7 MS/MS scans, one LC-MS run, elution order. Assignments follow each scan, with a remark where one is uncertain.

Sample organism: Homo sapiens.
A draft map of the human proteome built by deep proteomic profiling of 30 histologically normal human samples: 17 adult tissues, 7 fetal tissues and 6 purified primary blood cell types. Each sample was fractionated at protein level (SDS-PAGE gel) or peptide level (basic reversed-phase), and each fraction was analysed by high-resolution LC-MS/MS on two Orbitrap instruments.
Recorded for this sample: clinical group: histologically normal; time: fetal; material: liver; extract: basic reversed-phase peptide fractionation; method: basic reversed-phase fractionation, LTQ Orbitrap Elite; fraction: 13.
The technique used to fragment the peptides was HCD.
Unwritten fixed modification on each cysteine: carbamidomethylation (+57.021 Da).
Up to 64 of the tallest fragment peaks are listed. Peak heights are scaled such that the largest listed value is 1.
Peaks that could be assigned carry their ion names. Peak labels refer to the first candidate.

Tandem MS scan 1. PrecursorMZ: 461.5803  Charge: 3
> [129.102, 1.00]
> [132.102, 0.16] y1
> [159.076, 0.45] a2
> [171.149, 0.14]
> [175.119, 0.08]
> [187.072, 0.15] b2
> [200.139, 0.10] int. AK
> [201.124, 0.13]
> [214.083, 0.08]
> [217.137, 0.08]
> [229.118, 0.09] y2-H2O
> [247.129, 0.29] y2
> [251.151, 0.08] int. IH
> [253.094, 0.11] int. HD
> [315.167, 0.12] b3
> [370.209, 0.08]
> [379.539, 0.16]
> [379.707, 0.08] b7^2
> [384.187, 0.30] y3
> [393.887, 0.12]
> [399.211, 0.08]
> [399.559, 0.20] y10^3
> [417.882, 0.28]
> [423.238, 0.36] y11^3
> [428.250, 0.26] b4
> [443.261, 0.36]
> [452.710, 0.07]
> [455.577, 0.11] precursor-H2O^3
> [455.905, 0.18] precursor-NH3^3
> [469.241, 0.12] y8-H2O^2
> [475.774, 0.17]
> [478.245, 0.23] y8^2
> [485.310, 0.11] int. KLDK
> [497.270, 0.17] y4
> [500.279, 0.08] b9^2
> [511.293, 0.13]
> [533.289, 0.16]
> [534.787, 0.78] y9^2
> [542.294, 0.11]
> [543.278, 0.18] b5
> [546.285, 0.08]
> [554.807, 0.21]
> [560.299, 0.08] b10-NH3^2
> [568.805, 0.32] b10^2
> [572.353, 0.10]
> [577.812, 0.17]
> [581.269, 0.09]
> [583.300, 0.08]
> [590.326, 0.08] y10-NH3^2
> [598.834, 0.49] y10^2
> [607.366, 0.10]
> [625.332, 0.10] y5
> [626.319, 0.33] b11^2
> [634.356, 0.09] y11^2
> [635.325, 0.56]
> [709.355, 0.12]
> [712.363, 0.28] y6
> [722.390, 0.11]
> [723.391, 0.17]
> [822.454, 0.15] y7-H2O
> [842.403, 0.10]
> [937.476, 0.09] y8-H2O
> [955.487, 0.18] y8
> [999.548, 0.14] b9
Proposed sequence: DAKLDKSQIHDI
How sure: very strong
Protein match: Heat shock cognate 71 kDa protein (HSPA8, P11142); Position in protein: 323-334; Stretches of unproven order: none

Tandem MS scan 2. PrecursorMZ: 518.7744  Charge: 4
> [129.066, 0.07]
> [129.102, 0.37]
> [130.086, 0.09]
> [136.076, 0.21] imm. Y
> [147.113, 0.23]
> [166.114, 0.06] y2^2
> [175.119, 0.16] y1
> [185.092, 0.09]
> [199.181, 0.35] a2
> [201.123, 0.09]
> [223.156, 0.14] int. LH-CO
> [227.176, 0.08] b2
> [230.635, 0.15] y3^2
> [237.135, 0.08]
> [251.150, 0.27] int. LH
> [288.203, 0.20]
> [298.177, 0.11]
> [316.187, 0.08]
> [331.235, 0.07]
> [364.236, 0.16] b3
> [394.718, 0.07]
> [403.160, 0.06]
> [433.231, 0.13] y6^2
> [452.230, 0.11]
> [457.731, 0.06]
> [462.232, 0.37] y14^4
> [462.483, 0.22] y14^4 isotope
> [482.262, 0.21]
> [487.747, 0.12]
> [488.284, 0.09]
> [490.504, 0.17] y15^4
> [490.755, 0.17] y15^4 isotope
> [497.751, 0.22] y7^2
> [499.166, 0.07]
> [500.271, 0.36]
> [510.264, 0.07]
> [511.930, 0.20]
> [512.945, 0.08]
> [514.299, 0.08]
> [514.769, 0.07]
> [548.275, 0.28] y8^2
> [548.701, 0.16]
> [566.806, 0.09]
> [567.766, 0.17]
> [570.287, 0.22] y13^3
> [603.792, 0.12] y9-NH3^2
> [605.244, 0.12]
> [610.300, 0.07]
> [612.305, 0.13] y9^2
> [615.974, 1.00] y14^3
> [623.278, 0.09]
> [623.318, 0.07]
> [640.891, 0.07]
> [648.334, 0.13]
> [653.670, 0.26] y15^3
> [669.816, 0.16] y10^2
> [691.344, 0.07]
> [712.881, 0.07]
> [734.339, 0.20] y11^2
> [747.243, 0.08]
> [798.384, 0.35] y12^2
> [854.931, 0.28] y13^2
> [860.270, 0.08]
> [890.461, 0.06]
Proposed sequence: ILHLKEDQTEYLEERR
How sure: very strong
Stretches of unproven order: Y11-E13

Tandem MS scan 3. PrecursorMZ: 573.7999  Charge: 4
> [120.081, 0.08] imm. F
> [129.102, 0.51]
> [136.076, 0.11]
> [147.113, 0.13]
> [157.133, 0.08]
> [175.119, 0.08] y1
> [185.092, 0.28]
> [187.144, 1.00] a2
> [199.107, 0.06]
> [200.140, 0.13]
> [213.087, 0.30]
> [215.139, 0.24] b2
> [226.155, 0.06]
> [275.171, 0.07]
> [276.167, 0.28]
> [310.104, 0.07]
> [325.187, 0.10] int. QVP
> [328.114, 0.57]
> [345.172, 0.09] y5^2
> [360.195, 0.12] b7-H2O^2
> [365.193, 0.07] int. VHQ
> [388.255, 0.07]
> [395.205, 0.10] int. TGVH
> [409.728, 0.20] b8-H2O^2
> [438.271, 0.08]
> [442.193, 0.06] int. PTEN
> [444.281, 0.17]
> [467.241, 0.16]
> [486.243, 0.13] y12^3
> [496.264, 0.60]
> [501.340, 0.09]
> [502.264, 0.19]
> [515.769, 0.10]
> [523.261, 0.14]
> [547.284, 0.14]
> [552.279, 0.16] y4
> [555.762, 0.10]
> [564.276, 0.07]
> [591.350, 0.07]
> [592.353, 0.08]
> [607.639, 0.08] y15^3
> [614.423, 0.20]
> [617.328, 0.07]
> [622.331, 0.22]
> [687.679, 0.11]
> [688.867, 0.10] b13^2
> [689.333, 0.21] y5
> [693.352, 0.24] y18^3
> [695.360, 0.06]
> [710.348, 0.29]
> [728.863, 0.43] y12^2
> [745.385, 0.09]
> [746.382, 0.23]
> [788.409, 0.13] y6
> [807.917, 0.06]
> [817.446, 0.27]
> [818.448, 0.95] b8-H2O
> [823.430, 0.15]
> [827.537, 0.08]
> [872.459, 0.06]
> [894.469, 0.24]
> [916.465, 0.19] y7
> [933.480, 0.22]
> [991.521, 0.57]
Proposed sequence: TLTGVHQVPTENVQVHFTER
How sure: strong
Protein match: Calcyclin-binding protein (CACYBP, Q9HB71); Position in protein: 92-111; Stretches of unproven order: T1-L2, T3-V5, H6-V8, P9-V13, F17-E19
Likely co-fragmented peptide: DPDPEFPTVK/2 at m/z 572.78, with y1 147.113, b2 213.087, b3 328.114, y4 444.281, y5 591.350, y7 817.446

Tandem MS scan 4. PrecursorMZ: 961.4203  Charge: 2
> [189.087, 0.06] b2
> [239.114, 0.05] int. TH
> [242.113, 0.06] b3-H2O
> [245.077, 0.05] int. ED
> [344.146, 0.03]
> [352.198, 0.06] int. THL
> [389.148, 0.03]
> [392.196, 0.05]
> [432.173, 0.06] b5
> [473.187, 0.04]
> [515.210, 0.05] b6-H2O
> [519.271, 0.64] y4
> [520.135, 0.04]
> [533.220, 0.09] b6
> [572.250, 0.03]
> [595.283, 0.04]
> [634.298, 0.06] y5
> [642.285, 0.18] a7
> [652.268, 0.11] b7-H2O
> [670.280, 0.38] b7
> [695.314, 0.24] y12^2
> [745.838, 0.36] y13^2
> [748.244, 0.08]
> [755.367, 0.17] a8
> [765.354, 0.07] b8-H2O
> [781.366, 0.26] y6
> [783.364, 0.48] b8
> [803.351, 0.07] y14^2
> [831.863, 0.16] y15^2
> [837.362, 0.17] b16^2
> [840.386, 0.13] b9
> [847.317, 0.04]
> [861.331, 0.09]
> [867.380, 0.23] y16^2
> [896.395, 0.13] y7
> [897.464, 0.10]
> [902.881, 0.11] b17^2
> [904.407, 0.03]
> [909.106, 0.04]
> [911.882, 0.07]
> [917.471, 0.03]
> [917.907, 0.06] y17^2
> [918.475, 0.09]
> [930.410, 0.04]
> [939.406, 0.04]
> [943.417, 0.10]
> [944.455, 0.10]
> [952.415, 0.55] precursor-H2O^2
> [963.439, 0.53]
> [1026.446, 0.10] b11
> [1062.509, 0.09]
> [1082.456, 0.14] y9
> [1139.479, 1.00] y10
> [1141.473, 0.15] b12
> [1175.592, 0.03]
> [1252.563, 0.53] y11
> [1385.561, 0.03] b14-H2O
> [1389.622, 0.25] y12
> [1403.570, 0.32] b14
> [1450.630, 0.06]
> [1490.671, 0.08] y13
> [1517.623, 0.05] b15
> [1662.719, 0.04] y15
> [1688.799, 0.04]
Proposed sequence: STAGDTHLGGEDFDNRMV
How sure: very strong
Stretches of unproven order: G10-E11

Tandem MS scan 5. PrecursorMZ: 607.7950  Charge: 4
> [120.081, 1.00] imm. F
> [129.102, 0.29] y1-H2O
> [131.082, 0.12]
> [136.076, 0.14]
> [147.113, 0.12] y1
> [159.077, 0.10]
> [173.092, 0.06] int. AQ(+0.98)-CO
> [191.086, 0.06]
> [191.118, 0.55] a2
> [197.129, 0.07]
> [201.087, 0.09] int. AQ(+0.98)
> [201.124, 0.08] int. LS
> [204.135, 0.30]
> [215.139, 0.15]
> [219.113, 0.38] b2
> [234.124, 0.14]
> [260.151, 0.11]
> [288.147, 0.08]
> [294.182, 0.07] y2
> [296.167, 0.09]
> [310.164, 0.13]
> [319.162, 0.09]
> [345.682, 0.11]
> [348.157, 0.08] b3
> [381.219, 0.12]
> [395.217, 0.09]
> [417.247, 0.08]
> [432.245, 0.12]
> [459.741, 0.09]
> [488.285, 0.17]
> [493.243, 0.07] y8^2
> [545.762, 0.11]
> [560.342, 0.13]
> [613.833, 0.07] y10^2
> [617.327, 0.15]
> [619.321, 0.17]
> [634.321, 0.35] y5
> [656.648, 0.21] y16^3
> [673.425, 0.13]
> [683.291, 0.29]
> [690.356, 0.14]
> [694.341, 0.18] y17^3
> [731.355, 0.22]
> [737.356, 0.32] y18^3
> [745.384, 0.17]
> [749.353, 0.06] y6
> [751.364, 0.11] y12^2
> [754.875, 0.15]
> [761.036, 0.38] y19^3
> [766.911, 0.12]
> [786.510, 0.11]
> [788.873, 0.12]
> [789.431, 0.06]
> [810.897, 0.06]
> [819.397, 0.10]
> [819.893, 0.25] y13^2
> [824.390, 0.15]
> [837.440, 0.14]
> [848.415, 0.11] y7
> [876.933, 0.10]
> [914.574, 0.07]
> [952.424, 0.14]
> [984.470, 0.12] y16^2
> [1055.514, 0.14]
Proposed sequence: FAQ(+0.98)LSELHCDKLHVDPENFK
How sure: very strong
Stretches of unproven order: S5-L7, C9-D10, K11-L12, P16-N18

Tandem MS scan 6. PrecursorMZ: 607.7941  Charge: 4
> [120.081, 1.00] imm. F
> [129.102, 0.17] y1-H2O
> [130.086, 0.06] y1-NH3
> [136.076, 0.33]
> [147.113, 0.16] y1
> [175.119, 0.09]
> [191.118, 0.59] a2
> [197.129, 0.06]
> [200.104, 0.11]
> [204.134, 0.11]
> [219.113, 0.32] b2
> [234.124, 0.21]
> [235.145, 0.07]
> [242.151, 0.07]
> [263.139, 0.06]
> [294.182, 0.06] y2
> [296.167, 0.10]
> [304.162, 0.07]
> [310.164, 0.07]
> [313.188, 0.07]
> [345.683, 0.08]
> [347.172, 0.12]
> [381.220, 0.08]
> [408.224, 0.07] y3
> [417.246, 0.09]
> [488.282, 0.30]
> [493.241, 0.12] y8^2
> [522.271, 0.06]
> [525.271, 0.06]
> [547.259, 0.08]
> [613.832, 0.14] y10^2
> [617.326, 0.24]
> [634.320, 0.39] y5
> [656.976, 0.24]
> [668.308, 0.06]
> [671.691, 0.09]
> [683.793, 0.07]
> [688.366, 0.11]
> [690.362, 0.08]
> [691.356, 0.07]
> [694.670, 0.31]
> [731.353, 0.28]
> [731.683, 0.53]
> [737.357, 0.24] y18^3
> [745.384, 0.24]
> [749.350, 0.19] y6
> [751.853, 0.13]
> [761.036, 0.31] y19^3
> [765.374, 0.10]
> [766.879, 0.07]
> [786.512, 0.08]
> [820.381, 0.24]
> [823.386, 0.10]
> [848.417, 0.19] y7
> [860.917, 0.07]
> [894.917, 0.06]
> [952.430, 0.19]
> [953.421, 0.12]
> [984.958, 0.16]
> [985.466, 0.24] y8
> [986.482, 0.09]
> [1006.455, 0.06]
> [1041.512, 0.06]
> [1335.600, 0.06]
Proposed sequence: FAQ(+0.98)LSELHCDKLHVDPENFK
How sure: moderate
Competing matches: FAQLSELHCDKLHVDPENFK selected as M+1 (very weak)

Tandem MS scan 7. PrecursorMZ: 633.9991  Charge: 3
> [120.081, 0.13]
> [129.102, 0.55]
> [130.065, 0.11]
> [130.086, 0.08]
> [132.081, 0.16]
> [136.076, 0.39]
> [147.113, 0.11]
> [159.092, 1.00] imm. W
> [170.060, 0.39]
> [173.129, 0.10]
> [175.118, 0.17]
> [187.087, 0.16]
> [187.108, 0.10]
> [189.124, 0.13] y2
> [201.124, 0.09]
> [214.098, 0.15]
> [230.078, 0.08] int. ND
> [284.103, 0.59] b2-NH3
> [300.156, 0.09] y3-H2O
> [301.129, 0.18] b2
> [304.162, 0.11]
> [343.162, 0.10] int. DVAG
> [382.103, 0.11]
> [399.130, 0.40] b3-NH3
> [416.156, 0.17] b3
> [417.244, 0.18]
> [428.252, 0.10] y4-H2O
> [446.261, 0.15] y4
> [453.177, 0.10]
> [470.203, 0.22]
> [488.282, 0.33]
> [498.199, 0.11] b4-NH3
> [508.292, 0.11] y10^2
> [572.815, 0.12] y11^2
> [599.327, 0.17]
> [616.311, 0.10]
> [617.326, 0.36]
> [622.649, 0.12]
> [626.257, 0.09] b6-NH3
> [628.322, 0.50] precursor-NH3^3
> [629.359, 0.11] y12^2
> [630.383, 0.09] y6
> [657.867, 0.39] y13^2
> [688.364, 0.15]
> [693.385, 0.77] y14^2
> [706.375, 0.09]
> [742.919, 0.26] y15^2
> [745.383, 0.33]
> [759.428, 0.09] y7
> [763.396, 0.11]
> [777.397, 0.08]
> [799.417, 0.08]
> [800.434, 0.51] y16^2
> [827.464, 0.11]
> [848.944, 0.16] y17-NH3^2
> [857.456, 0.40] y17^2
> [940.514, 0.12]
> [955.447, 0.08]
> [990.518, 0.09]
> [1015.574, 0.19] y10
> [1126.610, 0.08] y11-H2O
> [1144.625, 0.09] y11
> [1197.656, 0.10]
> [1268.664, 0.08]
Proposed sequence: WNDVAGLEGAKEALKEAV
How sure: very strong
Protein match: Vacuolar protein sorting-associated protein 4A (VPS4A, Q9UN37); Position in protein: 126-143; Stretches of unproven order: G9-K11, A13-L14, K15-E16, A17-V18